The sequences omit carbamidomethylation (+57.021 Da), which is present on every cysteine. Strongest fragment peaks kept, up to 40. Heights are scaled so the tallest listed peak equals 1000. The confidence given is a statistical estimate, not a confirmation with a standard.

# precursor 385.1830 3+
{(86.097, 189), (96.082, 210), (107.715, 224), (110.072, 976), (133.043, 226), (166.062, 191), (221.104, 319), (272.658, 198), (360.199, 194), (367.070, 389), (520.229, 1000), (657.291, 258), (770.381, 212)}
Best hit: M(ox)HVLHCQGR (99%)
Mods: oxidation on M1
Chemical formula: C46H76N18O13S2
Monoisotopic mass: 1152.5281 Da
Precursor mass error: -0.8 ppm
Explained intensity: 74%
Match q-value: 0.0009
Protein: Complement component C7 (C7, P10643)
Order taken from the database: M1-V3, Q7-R9
Labelled peaks:
  360.199 y3
  520.229 y4
  657.291 y5
  770.381 y6
  221.104 b2-CH4SO
  86.097 imm L/I
  110.072 imm H
  133.043 imm C(cam)

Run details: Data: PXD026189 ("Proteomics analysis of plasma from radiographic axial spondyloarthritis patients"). Origin (species): Homo sapiens. Recorded for this sample: material: depleted plasma; treatment: adalimumab; clinical group: axial spondyloarthritis, responder. Proteolysis was carried out with trypsin. Instrument = Q Exactive HF.